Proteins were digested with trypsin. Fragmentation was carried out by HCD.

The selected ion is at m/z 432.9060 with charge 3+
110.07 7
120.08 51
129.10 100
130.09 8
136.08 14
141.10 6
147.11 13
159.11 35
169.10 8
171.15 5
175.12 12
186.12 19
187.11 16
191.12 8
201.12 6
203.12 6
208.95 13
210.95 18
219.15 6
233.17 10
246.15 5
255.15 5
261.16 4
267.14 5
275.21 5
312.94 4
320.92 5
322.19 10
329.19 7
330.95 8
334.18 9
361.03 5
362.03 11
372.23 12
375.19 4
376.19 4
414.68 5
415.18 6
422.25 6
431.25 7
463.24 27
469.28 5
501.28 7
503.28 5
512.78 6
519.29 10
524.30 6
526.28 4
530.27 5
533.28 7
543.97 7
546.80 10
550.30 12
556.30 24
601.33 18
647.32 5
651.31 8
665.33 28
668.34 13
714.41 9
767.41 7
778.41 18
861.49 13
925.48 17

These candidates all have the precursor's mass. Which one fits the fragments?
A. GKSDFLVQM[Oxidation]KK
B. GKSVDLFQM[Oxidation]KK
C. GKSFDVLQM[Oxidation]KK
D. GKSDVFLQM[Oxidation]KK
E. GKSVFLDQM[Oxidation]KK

GKSVFLDQM[Oxidation]KK, listed as E. Matches (b and y ions) = 7 for A, 10 for B, 7 for C, 7 for D and 13 for E.

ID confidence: very high
Marked peaks: {"147.11": "y1 +K", "275.21": "y2 +K", "422.25": "y3 +M[Oxidation]", "550.30": "y4 +Q", "665.33": "y5 +D", "778.41": "y6 +L", "925.48": "y7 +F", "463.24": "y7(2+)", "512.78": "y8(2+) +V", "556.30": "y9(2+) +S", "186.12": "b2 +GK", "372.23": "b4 +SV", "519.29": "b5 +F", "129.10": "y1-H2O", "130.09": "y1-NH3", "533.28": "y4-NH3", "267.14": "y4-NH3(2+)", "601.33": "y5-CH4SO", "647.32": "y5-H2O", "714.41": "y6-CH4SO", "861.49": "y7-CH4SO", "431.25": "y7-CH4SO(2+)", "524.30": "y9-CH4SO(2+)", "169.10": "b2-NH3", "255.15": "b3-H2O", "501.28": "b5-H2O", "334.18": "int(SVF)", "376.19": "int(FLD)", "120.08": "Imm-F"}